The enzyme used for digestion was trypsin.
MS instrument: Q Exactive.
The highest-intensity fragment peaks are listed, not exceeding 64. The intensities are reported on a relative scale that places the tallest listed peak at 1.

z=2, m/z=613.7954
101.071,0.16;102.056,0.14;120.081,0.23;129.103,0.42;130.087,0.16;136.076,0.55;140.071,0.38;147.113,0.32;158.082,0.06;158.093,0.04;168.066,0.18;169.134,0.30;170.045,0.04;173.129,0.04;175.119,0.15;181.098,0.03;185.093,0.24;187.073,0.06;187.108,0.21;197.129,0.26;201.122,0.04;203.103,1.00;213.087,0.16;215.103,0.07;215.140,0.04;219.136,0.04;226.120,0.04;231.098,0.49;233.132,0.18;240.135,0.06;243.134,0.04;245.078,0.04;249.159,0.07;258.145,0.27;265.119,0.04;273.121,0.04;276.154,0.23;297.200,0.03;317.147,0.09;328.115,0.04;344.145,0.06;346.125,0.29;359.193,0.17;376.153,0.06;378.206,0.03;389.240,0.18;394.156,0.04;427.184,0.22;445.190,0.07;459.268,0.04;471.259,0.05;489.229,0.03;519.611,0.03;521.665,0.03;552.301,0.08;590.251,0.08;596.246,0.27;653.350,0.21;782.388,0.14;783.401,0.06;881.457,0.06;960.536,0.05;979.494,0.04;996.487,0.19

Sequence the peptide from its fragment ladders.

Precursor: m/z 613.7954; charge: 2+; neutral mass: 1225.576 Da.

y series, read from the C-terminus, starting from water plus a proton (19.018):
y1 147.113: +128.095 = K
y2 276.154: +129.041 = E
y3 389.240: +113.086 = L/I
y4 552.301: +163.061 = Y
y5 653.350: +101.049 = T
y6 782.388: +129.038 = E
y7 881.457: +99.069 = V
y8 996.487: +115.030 = D
The gap from the last y ion to the whole peptide (MH+) is 230.10, which corresponds to maybe E + T, or M + V; order not shown

b series | from N-terminus | start H+ (1.007):
b2 231.098: +230.091 = maybe E + T, or M + V; order not shown
b3 346.125: +115.027 = D
b4 445.190: +99.065 = V

What the steps support is [gap 230.091]DVETYLEK; they leave the rest open. Leu and Ile weigh the same, so both are written L.

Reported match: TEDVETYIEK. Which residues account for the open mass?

Gap 230.091 -> TE (230.090)
Calculated mass 1225.571 Da; observed 1225.576 Da.

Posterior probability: 0.99
Interpreted peaks: 147.11 (y1); 276.15 (y2); 389.24 (y3); 552.30 (y4); 653.35 (y5); 782.39 (y6); 881.46 (y7); 996.49 (y8); 231.10 (b2); 346.13 (b3); 445.19 (b4); 129.10 (y1-H2O); 130.09 (y1-NH3); 258.15 (y2-H2O); 213.09 (b2-H2O); 328.12 (b3-H2O); 427.18 (b4-H2O); 203.10 (a2); 187.11 (internal DV-CO); 215.10 (internal DV); 215.14 (internal IE-CO); 243.13 (internal IE); 245.08 (internal ED); 265.12 (internal TY); 344.15 (internal EDV); 102.06 (imm(E)); 136.08 (imm(Y))